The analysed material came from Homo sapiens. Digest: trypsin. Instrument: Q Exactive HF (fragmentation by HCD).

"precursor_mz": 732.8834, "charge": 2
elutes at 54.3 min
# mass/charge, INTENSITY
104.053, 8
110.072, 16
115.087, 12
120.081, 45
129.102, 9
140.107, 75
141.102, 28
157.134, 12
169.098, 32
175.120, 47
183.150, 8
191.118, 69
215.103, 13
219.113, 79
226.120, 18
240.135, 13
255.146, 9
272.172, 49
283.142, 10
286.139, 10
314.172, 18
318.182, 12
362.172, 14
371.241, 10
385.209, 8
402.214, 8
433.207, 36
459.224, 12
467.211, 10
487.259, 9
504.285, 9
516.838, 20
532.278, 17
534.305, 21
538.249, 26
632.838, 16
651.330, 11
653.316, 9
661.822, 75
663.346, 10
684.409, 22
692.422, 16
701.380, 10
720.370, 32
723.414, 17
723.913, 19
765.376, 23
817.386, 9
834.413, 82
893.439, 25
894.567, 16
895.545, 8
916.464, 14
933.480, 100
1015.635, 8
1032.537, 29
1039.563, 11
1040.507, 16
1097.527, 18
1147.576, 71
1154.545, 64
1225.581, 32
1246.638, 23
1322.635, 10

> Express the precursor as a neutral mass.
1463.752 Da, calculated as (m/z − 1.00728) × 2.

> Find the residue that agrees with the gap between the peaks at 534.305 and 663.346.
Gap of 129.041 observed, consistent with residue mass 129.043 for glutamate (E).

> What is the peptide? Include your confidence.
AFVDVVNGEYVPR
Estimated confidence: very likely, 90%

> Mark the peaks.
y8	933.480
y7	834.413
b2	219.113
y10	1147.576
a2	191.118
y2	272.172
y1	175.120
imm. F	120.081
b4	433.207
y6	720.370
y11	1246.638
y4	534.305
internal-VDV	314.172
b5	532.278
internal-FVD	362.172
internal-VD	215.103
b3	318.182
y5	663.346
y3	371.241
y7-NH3	817.386
a5	504.285
y2-NH3	255.146

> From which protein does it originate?
Unconventional prefoldin RPB5 interactor 1 (URI1, O94763), residues 394 to 406.

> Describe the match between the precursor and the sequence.
By calculation the m/z is 732.8777, which means an error of +7.8 ppm.